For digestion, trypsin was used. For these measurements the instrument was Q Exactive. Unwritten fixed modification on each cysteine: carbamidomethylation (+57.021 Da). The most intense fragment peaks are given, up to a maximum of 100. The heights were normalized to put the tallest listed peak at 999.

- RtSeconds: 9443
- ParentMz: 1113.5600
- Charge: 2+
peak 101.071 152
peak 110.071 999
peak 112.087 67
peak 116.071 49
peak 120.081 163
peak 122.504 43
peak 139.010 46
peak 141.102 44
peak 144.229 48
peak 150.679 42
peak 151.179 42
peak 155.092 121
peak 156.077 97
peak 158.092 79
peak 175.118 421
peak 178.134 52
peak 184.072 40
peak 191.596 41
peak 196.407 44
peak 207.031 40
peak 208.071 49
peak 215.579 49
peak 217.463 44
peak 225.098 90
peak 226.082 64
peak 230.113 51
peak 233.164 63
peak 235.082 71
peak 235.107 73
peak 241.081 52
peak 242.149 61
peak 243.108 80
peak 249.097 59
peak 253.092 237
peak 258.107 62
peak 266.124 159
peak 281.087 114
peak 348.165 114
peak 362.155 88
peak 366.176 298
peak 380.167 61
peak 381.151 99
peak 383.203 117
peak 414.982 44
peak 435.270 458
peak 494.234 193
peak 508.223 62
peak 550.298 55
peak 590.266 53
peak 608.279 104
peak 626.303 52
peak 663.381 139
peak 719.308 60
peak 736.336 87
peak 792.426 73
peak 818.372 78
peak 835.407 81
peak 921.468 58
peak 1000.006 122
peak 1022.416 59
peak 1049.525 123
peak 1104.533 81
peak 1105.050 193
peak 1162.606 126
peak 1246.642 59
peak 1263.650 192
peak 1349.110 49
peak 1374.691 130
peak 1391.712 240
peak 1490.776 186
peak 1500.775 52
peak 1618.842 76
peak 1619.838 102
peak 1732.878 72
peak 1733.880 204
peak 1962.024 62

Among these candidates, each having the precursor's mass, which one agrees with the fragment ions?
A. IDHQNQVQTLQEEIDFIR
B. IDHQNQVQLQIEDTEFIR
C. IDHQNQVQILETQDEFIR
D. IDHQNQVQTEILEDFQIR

A, IDHQNQVQTLQEEIDFIR. How many b and y ions does each candidate match? 18 for A, 12 for B, 12 for C and 12 for D.

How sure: confident
Peak labels:
- 175.118: y1 +R
- 435.270: y3 +FI
- 550.298: y4 +D
- 663.381: y5 +I
- 792.426: y6 +E
- 921.468: y7 +E
- 1049.525: y8 +Q
- 1162.606: y9 +L
- 1263.650: y10 +T
- 1391.712: y11 +Q
- 1490.776: y12 +V
- 1618.842: y13 +Q
- 1732.878: y14 +N
- 366.176: b3 +IDH
- 494.234: b4 +Q
- 608.279: b5 +N
- 736.336: b6 +Q
- 835.407: b7 +V
- 158.092: y1-NH3
- 1246.642: y10-NH3
- 1374.691: y11-NH3
- 348.165: b3-H2O
- 590.266: b5-H2O
- 719.308: b6-NH3
- 818.372: b7-NH3
- 1105.050: prec-NH3 2+
- 225.098: int DH-CO
- 230.113: int QT
- 242.149: int LQ
- 243.108: int QN
- 253.092: int DH
- 258.107: int QE
- 266.124: int HQ
- 380.167: int HQN
- 381.151: int DHQ
- 508.223: int HQNQ
- 101.071: imm(Q)
- 110.071: imm(H)
- 112.087: imm(R-NH3)
- 120.081: imm(F)
- 1619.838: y13 13C